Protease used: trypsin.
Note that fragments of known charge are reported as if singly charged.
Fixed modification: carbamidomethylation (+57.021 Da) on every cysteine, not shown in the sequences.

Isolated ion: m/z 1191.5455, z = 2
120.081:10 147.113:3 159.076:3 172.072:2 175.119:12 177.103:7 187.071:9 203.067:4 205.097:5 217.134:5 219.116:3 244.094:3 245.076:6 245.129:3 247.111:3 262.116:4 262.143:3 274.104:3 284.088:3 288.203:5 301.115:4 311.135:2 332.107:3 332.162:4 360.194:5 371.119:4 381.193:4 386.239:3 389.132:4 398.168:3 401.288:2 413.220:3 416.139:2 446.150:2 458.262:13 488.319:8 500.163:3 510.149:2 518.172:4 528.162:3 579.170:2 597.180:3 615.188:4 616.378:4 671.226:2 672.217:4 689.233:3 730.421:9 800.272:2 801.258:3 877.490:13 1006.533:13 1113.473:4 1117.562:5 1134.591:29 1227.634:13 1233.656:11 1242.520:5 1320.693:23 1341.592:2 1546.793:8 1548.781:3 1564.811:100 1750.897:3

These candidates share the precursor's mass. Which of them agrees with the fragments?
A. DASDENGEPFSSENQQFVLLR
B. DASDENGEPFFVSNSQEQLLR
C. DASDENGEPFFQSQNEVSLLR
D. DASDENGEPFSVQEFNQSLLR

D fits best. Looking at matched b and y ions, we get 12 for A, 11 for B, 12 for C and 17 for D.

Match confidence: 99%
Ion assignments:
| m/z | ion |
|---|---|
| 175.119 | y1 |
| 288.203 | y2 |
| 401.288 | y3 |
| 488.319 | y4 |
| 616.378 | y5 |
| 730.421 | y6 |
| 877.490 | y7 |
| 1006.533 | y8 |
| 1134.591 | y9 |
| 1233.656 | y10 |
| 1320.693 | y11 |
| 1564.811 | y13 |
| 187.071 | b2 |
| 274.104 | b3 |
| 389.132 | b4 |
| 518.172 | b5 |
| 689.233 | b7 |
| 1117.562 | y9-NH3 |
| 1546.793 | y13-H2O |
| 371.119 | b4-H2O |
| 500.163 | b5-H2O |
| 615.188 | b6-NH3 |
| 671.226 | b7-H2O |
| 672.217 | b7-NH3 |
| 800.272 | b8-H2O |
| 801.258 | b8-NH3 |
| 159.076 | a2 |
| 172.072 | internal NG |
| 203.067 | internal SD |
| 217.134 | internal PF-CO |
| 244.094 | internal EN |
| 245.076 | internal DE |
| 245.129 | internal PF |
| 301.115 | internal ENG |
| 332.107 | internal SDE |
| 332.162 | internal PFS |
| 398.168 | internal NGEP |
| 416.139 | internal DENG |
| 446.150 | internal SDEN |
| 120.081 | Imm-F |